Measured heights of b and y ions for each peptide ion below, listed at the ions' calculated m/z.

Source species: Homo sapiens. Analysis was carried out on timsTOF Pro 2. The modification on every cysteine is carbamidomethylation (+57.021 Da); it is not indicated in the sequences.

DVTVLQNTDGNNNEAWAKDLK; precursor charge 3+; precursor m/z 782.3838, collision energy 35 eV
* 316.150|646 b3
* 375.224|547 y3
* 415.219|358 b4
* 528.303|424 b5
* 537.783|306 y9^2+
* 574.356|248 y5
* 656.361|246 b6
* 680.336|625 y12^2+
* 737.850|377 y13^2+
* 770.404|337 b7
* 788.374|162 y14^2+
* 831.472|233 y7
* 845.395|513 y15^2+
* 909.424|309 y16^2+
* 960.515|186 y8
* 965.966|999 y17^2+
* 1015.500|518 y18^2+
* 1066.024|445 y19^2+
* 1100.019|337 b20^2+
* 1157.543|102 b11

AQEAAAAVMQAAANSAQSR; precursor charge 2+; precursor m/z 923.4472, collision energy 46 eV
* 262.151|613 y2
* 329.146|706 b3
* 400.183|995 b4
* 461.247|488 y4
* 471.220|266 b5
* 542.257|604 b6
* 548.279|666 y5
* 613.294|999 b7
* 662.322|581 y6
* 712.362|666 b8
* 733.359|759 y7
* 804.396|426 y8
* 843.403|271 b9
* 875.433|715 y9
* 971.461|395 b10
* 1003.492|409 y10
* 1042.499|302 b11
* 1113.536|364 b12
* 1134.532|559 y11
* 1184.573|338 b13
* 1233.600|417 y12
* 1304.638|320 y13
* 1385.648|355 b15
* 1446.712|266 y15
* 1517.749|360 y16

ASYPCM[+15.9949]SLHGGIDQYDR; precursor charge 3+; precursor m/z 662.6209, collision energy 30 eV
* 581.268|764 y4
* 630.802|999 y11^2+
* 696.295|427 y5
* 784.335|881 y13^2+
* 832.861|523 y14^2+
* 866.400|572 y7
* 914.393|310 y15^2+
* 923.422|588 y8

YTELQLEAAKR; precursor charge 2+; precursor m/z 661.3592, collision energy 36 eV
* 265.118|999 b2
* 394.161|617 b3
* 445.288|559 y4
* 574.331|537 y5
* 687.415|285 y6
* 815.473|799 y7
* 928.557|993 y8
* 1019.504|457 b9
* 1057.600|594 y9

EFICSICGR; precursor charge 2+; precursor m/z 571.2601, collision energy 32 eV
* 277.118|361 b2
* 390.202|359 b3
* 392.171|287 y3
* 505.255|553 y4
* 592.287|410 y5
* 752.318|999 y6
* 865.402|490 y7

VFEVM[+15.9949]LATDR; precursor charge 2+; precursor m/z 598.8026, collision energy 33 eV
* 247.144|250 b2
* 290.146|544 y2
* 376.187|377 b3
* 391.194|61 y3
* 462.231|409 y4
* 475.255|257 b4
* 575.315|255 y5
* 622.291|83 b5
* 722.350|999 y6
* 806.412|148 b7
* 821.419|514 y7
* 950.461|514 y8
* 1097.530|192 y9